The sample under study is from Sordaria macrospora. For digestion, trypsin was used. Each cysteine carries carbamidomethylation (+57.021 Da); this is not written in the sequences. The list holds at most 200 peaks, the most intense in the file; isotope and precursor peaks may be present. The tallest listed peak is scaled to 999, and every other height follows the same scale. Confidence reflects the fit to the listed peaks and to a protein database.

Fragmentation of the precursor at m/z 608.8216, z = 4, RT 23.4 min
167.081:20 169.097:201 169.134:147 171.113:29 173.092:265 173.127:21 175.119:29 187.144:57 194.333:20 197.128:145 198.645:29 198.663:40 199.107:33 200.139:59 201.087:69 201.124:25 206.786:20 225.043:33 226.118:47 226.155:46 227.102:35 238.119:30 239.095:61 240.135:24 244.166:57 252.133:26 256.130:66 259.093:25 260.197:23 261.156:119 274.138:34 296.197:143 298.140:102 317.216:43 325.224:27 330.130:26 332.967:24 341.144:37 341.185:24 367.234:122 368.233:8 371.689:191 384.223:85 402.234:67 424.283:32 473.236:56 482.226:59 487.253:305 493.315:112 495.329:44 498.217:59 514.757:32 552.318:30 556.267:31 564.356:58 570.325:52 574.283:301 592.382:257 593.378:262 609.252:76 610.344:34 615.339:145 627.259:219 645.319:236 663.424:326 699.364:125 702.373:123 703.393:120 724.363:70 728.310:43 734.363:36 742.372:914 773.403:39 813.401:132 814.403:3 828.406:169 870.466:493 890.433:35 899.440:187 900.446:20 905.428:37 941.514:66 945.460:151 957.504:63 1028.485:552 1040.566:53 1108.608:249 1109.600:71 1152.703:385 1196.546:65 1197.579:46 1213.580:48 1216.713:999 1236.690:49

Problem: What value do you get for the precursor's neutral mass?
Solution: Applying (m/z − 1.00728) × 4 yields 2431.257 Da.

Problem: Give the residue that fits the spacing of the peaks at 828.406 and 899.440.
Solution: Here the gap is 71.034, a match for alanine (A) with its residue mass of 71.037.

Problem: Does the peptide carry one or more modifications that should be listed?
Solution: None.

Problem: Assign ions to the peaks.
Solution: PAS-H2O internal at 238.119, APA internal at 240.135, PAS internal at 256.130, y2+ at 261.156, TAT internal at 274.138, PVV internal at 296.197, PAE internal at 298.140, KPV internal at 325.224, AEE internal at 330.130, PEN internal at 341.144, b7-H2O++ at 341.185, PVVA internal at 367.234, y7++ at 371.689, b4-H2O+ at 384.223, b4+ at 402.234, PASPE internal at 482.226, y4+ at 487.253, PAKPV internal at 493.315, PAEEA internal at 498.217, b10++ at 514.757, b6-H2O+ at 552.318, y5-H2O+ at 556.267, b6+ at 570.325, y5+ at 574.283, PAKPVV internal at 592.382, PAEEAE internal at 627.259, y6+ at 645.319, b7+ at 699.364, b14-H2O++ at 702.373, y7-H2O+ at 724.363, y7+ at 742.372, y8+ at 813.401, y8+ isotope at 814.403, b8+ at 828.406, b9+ at 899.440, b9+ isotope at 900.446, b10+ at 1028.485, y11+ at 1108.608, y12+ at 1236.690

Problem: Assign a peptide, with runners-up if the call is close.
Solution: KTATPAEEAEPAKPVVAPASPENK
Posterior probability: 0.99

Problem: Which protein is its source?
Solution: HMG box domain-containing protein (SMACR_02857, A0A8S8ZTQ2), residues 266 to 289.

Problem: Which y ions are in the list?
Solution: y2, y4, y5, y6, y7, y8, y11 and y12.